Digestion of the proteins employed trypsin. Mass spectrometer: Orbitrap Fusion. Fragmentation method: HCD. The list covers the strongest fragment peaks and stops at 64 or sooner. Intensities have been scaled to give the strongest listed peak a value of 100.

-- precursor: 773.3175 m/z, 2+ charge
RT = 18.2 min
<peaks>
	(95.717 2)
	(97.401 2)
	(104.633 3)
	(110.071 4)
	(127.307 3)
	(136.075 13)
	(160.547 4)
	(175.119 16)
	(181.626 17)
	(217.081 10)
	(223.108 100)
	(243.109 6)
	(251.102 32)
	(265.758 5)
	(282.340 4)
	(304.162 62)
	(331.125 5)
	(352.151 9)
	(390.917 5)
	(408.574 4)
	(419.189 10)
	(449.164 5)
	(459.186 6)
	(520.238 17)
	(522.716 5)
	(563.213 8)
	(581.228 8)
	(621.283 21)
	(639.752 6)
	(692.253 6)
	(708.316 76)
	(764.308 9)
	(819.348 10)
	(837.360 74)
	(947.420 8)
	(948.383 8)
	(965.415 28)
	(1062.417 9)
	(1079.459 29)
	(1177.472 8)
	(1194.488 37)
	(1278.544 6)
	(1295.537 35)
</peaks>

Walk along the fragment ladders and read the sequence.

Precursor neutral mass is 1544.620 Da (m/z 773.3175, charge state 2+).

y-ion series, C-terminus onward, starting at 19.018 (water plus a proton):
y1 175.119: +156.101 = R
y2 304.162: +129.043 = E
y3 419.189: +115.027 = D
y4 520.238: +101.049 = T
y5 621.283: +101.045 = T
y6 708.316: +87.033 = S
y7 837.360: +129.044 = E
y8 965.415: +128.055 = Q
y9 1079.459: +114.044 = N
y10 1194.488: +115.029 = D
y11 1295.537: +101.049 = T
Final y -> MH+: 250.09 = maybe C + F, or S + Y; order not shown

Starting from a proton (1.007), the b series reads from the N-terminus:
b2 251.102: +250.095 = maybe C + F, or S + Y; order not shown
b3 352.151: +101.049 = T

Combined: [gap 250.095]TDNQESTTDER. These steps give only the mass of each gap.

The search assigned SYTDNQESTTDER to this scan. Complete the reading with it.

Gap 250.095 -> SY (250.095)
Its calculated mass is 1544.623 Da, and the precursor gives 1544.620.

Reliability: firm
Marked peaks: {"175.119": "y(1)", "304.162": "y(2)", "419.189": "y(3)", "520.238": "y(4)", "621.283": "y(5)", "708.316": "y(6)", "837.360": "y(7)", "965.415": "y(8)", "1079.459": "y(9)", "1194.488": "y(10)", "1295.537": "y(11)", "251.102": "b(2)", "352.151": "b(3)", "819.348": "y(7)-H2O", "948.383": "y(8)-NH3", "1177.472": "y(10)-NH3", "639.752": "y(11)-NH3²⁺", "449.164": "b(4)-H2O", "563.213": "b(5)-H2O", "692.253": "b(6)-NH3", "223.108": "a(2)", "764.308": "p-H2O²⁺", "217.081": "internal-TD", "243.109": "internal-NQ", "331.125": "internal-TDN", "459.186": "internal-TDNQ", "136.075": "Imm-Y"}